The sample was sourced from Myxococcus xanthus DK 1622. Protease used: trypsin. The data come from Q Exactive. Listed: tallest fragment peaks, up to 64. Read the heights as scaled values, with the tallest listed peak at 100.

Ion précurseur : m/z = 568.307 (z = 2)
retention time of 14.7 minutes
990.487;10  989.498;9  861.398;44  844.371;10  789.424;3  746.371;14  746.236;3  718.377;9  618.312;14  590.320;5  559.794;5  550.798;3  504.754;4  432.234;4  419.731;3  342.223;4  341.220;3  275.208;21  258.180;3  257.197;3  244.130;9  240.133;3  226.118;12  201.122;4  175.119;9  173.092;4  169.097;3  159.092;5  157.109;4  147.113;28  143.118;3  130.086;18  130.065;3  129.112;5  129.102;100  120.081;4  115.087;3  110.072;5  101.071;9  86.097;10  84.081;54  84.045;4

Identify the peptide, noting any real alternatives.
RFGAWQDKK
Estimated confidence: confident

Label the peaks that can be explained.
{"y1": 147.113, "y2": 275.208, "b4": 432.234, "b5": 618.312, "b6": 746.371, "b7": 861.398, "b8": 989.498, "y1-H2O": 129.102, "y1-NH3": 130.086, "y2-H2O": 257.197, "y2-NH3": 258.180, "b7-NH3": 844.371, "a1": 129.112, "a5": 590.320, "a6": 718.377, "precursor-NH3++": 559.794, "Imm-Q-NH3": 84.045, "Imm-K-NH3": 84.081, "Imm-Q": 101.071, "Imm-F": 120.081, "Imm-W": 159.092}